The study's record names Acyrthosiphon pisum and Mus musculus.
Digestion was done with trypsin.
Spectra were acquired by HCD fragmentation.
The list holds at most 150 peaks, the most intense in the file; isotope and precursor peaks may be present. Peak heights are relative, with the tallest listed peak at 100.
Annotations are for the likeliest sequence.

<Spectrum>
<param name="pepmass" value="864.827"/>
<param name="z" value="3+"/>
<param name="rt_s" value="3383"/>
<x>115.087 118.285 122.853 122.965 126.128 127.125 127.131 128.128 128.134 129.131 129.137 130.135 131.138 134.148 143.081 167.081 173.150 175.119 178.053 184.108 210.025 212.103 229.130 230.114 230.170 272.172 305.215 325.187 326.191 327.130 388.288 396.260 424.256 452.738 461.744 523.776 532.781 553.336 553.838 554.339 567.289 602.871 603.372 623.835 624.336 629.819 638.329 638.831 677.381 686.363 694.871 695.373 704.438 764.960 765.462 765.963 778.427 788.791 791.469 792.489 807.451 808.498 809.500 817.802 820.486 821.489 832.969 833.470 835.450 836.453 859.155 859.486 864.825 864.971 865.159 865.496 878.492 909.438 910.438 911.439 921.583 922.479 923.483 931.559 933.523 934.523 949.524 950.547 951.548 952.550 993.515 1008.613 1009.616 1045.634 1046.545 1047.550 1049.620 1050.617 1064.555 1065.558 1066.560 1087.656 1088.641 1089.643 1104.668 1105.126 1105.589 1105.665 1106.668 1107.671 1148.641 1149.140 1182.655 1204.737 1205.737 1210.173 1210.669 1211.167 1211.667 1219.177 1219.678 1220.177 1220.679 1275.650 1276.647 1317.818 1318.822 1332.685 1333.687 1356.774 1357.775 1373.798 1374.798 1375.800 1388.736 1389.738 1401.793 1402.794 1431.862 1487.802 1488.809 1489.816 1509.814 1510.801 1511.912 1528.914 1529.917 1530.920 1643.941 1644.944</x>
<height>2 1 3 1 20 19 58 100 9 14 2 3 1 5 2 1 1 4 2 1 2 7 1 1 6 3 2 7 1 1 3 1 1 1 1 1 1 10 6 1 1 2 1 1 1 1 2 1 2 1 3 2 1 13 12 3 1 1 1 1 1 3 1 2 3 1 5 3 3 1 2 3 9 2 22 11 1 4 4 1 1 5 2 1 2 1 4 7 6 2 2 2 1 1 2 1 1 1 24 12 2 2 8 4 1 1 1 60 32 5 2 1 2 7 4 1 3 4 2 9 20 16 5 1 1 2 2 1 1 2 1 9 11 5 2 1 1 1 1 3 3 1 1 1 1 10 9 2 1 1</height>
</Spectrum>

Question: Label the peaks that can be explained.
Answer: [(175.119, "y1 +R"), (808.498, "y4 +SNK[TMTpro]"), (921.583, "y5 +I"), (1008.613, "y6 +S"), (1105.665, "y7 +P"), (553.336, "y7^2"), (1204.737, "y8 +V"), (602.871, "y8^2"), (1317.818, "y9 +L"), (1431.862, "y10 +N"), (1528.914, "y11 +P"), (764.960, "y11^2"), (1643.941, "y12 +D"), (143.081, "b2 +AA"), (230.114, "b3 +S"), (820.486, "b6 +GTK[TMTpro]"), (949.524, "b7 +E"), (1064.555, "b8 +D"), (532.781, "b8^2"), (1275.650, "b10 +PN"), (638.329, "b10^2"), (1388.736, "b11 +L"), (694.871, "b11^2"), (1487.802, "b12 +V"), (704.438, "y3-17"), (791.469, "y4-17"), (1087.656, "y7-18"), (1088.641, "y7-17"), (212.103, "b3-18"), (1046.545, "b8-18"), (523.776, "b8-18^2"), (629.819, "b10-17^2"), (686.363, "b11-17^2"), (115.087, "a2"), (792.489, "a6"), (859.155, "precursor-17^3"), (864.825, "precursor^3"), (325.187, "int. PNL"), (327.130, "int. DPN"), (424.256, "int. PNLV"), (677.381, "int. K[TMTpro]ED"), (778.427, "int. TK[TMTpro]ED"), (931.559, "int. PSISNK[TMTpro]"), (305.215, "intact tag"), (126.128, "reporter ion"), (127.125, "reporter ion"), (127.131, "reporter ion"), (128.128, "reporter ion"), (128.134, "reporter ion"), (129.131, "reporter ion"), (129.137, "reporter ion"), (130.135, "reporter ion"), (131.138, "reporter ion"), (134.148, "reporter ion"), (326.191, "int. PNL+i"), (553.838, "y7^2+i"), (554.339, "y7^2+2i"), (603.372, "y8^2+i"), (638.831, "b10^2+i"), (695.373, "b11^2+i"), (765.462, "y11^2+i"), (765.963, "y11^2+2i"), (809.500, "y4+i"), (821.489, "b6+i"), (859.486, "precursor-17^3+i"), (865.159, "precursor^3+i"), (865.496, "precursor^3+2i"), (1009.616, "y6+i"), (1047.550, "b8-18+i"), (1065.558, "b8+i"), (1066.560, "b8+2i"), (1089.643, "y7-17+i"), (1106.668, "y7+i"), (1107.671, "y7+2i"), (1205.737, "y8+i"), (1276.647, "b10+i"), (1318.822, "y9+i"), (1389.738, "b11+i"), (1488.809, "b12+i"), (1489.816, "b12+2i"), (1529.917, "y11+i"), (1530.920, "y11+2i"), (1644.944, "y12+i")]

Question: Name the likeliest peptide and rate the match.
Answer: AASGTK[TMTpro]EDPNLVPSISNK[TMTpro]R
P(correct): 0.99

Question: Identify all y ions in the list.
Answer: y1, y4, y5, y6, y7, y8, y9, y10, y11 and y12.

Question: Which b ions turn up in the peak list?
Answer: b2, b3, b6, b7, b8, b10, b11 and b12.

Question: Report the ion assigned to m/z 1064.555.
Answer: You are looking at b8 at m/z 1064.555, which corresponds to the first 8 residues (AASGTKED), charge 1+.